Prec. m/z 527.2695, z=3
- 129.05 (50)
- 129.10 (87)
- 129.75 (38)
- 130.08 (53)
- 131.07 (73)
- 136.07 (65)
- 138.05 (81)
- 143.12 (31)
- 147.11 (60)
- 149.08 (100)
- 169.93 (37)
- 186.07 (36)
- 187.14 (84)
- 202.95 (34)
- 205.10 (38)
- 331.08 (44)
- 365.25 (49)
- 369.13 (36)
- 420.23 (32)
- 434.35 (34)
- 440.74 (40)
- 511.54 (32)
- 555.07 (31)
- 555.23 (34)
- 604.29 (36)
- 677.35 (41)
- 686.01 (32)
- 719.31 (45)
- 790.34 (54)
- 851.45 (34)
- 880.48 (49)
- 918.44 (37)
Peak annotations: y1 (147.11); y5 (604.29); y6 (719.31); y7 (790.34); b3 (420.23); b6 (677.35); y1-18 (129.10); y1-17 (130.08); imm(Y) (136.07)
Top candidate: KYQVGTIADEEQAK
How sure: fairly confident, 90%
Modified residues: none; Theoretical neutral mass: 1578.7890 Da; Mass error: -1.4 ppm; Neutral mass: 1578.787 Da; Order taken from the database: K1-Q3, V4-T6, E10-A13

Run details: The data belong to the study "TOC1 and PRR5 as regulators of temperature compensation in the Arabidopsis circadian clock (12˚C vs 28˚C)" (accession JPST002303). The sample was sourced from Arabidopsis thaliana. For digestion, trypsin was used. The spectra come from Orbitrap Exploris 480, and fragmentation was by HCD.